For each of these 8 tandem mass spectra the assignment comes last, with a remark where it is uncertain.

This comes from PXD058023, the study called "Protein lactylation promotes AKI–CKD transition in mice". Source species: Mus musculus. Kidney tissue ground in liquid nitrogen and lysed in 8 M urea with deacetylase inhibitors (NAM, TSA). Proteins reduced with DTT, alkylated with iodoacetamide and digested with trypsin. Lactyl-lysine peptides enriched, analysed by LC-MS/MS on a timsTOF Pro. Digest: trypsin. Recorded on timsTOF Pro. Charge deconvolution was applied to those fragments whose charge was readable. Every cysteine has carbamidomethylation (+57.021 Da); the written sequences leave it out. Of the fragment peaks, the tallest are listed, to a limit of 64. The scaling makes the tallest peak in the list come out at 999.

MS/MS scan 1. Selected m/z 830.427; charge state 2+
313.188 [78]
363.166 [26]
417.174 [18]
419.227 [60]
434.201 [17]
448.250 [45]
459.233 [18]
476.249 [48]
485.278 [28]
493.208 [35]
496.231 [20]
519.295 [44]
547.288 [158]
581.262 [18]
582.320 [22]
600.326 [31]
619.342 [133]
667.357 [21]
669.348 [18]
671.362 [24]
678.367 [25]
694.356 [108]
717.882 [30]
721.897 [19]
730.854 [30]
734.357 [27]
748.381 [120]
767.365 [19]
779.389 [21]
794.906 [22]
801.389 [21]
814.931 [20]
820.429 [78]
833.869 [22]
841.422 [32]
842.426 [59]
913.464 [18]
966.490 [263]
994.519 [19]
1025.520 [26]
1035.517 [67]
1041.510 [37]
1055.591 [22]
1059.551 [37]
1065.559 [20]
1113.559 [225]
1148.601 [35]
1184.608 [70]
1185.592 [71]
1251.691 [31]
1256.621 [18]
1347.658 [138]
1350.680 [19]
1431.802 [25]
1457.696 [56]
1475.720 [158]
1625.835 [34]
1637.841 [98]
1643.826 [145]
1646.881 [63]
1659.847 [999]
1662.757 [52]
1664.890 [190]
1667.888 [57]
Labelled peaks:
419.23  y4
619.34  y5 +K(+72.02)
748.38  y6 +E
966.49  y8 +FA
1113.56  y9 +F
1184.61  y10 +A
1347.66  y11 +Y
1475.72  y12 +Q
794.91  y13++ +L
313.19  b3 +ALQ
476.25  b4 +Y
547.29  b5 +A
694.36  b6 +F
841.42  b7 +F
1041.51  b9 +AE
1457.70  y12-H2O
519.30  a5
1659.85  parent
363.17  internal-QYA
Interpretation: ALQYAFFAEK(+72.02)SANK [medium, 75%] / another sequence or form [very low, 25%]

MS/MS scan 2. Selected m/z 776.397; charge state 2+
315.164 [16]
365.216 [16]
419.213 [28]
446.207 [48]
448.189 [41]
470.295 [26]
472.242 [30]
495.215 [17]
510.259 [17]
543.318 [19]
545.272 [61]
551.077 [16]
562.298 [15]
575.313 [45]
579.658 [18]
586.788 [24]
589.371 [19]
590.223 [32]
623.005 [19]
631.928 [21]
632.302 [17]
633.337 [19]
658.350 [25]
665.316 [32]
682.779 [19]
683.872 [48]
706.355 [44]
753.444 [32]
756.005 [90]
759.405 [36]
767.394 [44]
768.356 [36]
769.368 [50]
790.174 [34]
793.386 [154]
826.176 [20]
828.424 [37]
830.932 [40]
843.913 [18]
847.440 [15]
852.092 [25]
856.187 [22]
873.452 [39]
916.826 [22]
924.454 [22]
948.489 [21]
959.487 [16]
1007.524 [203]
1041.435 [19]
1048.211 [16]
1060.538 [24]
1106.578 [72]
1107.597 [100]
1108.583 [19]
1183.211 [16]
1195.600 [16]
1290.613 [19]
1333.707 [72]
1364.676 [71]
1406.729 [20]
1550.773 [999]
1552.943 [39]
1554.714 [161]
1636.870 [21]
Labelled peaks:
575.31  y5
706.36  y6 +M
793.39  y7 +S
1007.52  y8 +K(+86.04)
1106.58  y9 +V
1333.71  y12 +AGV
446.21  b5
545.27  b6 +V
759.41  b7 +K(+86.04)
658.35  y12-H2O++
828.42  b8-H2O
767.39  parent-H2O++
470.30  internal-GVVK(+86.04)
Interpretation: SMAGVVK(+86.04)SMDATLR [low, 40%] / another sequence or form [low, 60%]

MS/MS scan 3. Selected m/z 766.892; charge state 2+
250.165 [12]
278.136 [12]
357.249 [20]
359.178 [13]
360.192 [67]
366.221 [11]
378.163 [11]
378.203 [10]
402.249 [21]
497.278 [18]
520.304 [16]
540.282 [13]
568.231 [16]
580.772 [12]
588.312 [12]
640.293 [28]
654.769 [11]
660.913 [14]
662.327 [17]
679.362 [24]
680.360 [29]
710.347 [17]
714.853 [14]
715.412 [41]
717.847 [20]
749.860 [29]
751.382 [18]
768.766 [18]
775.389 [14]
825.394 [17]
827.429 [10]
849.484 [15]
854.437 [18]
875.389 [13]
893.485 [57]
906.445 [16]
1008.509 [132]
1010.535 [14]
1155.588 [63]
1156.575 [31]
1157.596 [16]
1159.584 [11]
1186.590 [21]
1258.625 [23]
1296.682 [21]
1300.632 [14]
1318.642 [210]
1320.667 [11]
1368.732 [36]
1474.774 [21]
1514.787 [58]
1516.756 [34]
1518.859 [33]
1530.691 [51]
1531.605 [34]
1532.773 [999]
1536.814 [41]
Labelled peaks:
402.25  y3 +NLR
679.36  y5 +NY
893.49  y6 +K(+86.04)
1008.51  y7 +D
1155.59  y8 +F
1318.64  y9 +Y
710.35  y10++ +T
378.20  b3 +ITY
640.29  b5 +FD
854.44  b6 +K(+86.04)
662.33  y5-NH3
1300.63  y9-H2O
360.19  b3-H2O
1532.77  parent
Interpretation: ITYFDK(+86.04)NYNLR [fairly high, 90%]
PTMs: hydroxyisobutyrylation on K6
Organism: Mus musculus
Order taken from the database: N7-Y8, N9-R11

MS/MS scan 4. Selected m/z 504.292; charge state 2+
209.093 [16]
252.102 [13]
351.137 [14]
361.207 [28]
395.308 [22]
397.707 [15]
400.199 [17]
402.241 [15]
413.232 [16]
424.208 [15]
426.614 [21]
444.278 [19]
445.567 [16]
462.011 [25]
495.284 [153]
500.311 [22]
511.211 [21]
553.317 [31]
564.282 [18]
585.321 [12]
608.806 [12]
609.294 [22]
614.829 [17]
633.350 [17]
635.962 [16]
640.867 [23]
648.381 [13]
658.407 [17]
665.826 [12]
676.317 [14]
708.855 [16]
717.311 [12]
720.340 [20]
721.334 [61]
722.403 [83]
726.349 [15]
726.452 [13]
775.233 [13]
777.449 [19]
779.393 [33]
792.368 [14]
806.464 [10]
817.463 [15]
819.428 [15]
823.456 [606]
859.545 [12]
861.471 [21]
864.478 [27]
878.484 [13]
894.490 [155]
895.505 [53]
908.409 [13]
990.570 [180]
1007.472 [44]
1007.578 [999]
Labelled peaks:
361.21  y3 +VDK
722.40  y5 +K(+86.04)F
823.46  y6 +T
894.49  y7 +A
500.31  b4
861.47  b7 +FVD
495.28  parent-H2O++
1007.58  parent
Interpretation: LATK(+86.04)FVDK [fairly high, 90%]
PTMs: hydroxyisobutyrylation on K4
Organism: Mus musculus
Order taken from the database: V6-D7

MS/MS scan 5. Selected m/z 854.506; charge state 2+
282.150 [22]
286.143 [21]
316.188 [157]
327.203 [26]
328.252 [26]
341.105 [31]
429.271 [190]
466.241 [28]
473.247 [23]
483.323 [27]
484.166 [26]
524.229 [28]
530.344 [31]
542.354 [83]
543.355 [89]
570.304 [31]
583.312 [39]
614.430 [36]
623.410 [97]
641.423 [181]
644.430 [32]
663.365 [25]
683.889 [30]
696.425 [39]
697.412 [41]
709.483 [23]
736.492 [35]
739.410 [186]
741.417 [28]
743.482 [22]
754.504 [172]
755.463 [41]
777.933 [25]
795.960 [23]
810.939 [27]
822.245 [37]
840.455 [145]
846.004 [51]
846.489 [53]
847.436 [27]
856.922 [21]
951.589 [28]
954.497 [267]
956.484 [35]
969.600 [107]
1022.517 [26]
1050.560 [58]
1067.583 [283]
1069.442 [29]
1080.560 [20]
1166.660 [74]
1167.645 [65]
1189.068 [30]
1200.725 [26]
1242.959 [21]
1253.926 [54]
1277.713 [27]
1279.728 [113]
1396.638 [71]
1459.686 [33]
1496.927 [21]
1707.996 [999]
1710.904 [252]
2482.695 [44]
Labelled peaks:
739.41  y7
840.46  y8 +T
954.50  y9 +N
1067.58  y10 +L
1166.66  y11 +V
1279.73  y12 +L
316.19  b2 +TK(+86.04)
429.27  b3 +I
542.35  b4 +L
641.42  b5 +V
754.50  b6 +L
969.60  b8 +NT
1050.56  y10-NH3
623.41  b5-H2O
736.49  b6-H2O
951.59  b8-H2O
1277.71  b11-NH3
846.00  parent-NH3++
1708.00  parent
327.20  internal-VLN
Interpretation: TK(+86.04)ILVLNTPNNPLGK [fairly high, 90%]
PTMs: hydroxyisobutyrylation on K2
Organism: Mus musculus
Order taken from the database: T1-K2, P9-K15

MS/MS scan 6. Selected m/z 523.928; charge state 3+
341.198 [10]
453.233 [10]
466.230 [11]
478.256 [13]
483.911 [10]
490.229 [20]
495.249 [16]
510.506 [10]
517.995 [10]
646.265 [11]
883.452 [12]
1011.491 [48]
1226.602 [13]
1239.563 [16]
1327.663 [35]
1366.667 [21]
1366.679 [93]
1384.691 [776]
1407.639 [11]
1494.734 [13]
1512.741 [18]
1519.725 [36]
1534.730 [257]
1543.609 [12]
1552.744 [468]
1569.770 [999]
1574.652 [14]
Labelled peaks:
341.20  y3 +HGK
478.26  y4 +H
883.45  y7 +YEI
1226.60  y9 +K(+86.04)E
1327.66  y10 +T
1384.69  y11 +G
1512.74  y12 +Q
490.23  b8++
1366.67  b11 +IHH
1366.68  y11-H2O
1494.73  y12-H2O
1569.77  parent
Interpretation: GQGTK(+86.04)EYEIHHGK [medium, 70%] / another sequence or form [very low, 30%]

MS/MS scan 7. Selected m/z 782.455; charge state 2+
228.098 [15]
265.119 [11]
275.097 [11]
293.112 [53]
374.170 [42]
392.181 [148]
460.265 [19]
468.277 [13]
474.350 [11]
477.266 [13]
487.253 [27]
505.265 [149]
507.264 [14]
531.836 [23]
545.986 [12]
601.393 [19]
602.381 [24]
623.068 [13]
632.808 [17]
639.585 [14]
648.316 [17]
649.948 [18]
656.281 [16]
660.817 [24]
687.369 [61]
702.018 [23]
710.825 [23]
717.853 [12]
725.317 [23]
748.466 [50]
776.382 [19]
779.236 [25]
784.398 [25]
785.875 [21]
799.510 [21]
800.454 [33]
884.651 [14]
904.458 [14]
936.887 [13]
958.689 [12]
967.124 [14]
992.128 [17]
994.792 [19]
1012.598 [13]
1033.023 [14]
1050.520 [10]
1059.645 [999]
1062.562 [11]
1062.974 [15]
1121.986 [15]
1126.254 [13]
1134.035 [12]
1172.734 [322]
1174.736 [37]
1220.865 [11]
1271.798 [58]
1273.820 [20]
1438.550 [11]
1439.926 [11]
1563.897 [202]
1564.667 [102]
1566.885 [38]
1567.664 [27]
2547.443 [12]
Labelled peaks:
601.39  y5
748.47  y6 +F
1059.65  y8 +PK(+86.04)
1172.73  y9 +L
1271.80  y10 +V
293.11  b2 +EY
392.18  b3 +V
505.27  b4 +L
374.17  b3-H2O
487.25  b4-H2O
265.12  a2
1563.90  parent
687.37  internal-PK(+86.04)FEV
800.45  internal-PK(+86.04)FEVI
Interpretation: EYVLPK(+86.04)FEVIIK [low, 40%] / another sequence or form [low, 60%]

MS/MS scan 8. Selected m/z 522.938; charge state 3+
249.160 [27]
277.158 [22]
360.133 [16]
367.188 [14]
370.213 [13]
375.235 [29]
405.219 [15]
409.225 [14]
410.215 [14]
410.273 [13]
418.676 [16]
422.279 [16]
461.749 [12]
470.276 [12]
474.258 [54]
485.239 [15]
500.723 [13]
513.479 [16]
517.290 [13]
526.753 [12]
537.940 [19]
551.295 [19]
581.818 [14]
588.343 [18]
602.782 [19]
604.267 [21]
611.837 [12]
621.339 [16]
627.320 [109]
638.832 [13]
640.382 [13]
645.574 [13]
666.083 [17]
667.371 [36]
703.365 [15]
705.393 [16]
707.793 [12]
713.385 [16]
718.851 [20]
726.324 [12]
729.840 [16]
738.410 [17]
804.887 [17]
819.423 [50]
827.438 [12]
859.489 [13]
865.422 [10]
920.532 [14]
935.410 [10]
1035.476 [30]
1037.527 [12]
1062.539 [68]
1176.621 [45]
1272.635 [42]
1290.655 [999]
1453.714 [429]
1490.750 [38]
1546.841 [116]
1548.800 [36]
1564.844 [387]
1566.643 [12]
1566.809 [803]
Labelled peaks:
375.24  y3 +ISR
819.42  y6 +DDK(+86.04)
410.22  y6++
474.26  y7++ +K
1062.54  y8 +D
1290.66  y10 +DL
1453.71  y11 +Y
277.16  b2 +LY
1272.64  y10-H2O
718.85  y11-NH3++
249.16  a2
1566.81  parent
Interpretation: LYDLDKDDK(+86.04)ISR [fairly high, 85%] / another sequence or form [very low, 15%]
PTMs: hydroxyisobutyrylation on K9
Organism: Mus musculus
Order taken from the database: D3-L4, D7-K9, I10-R12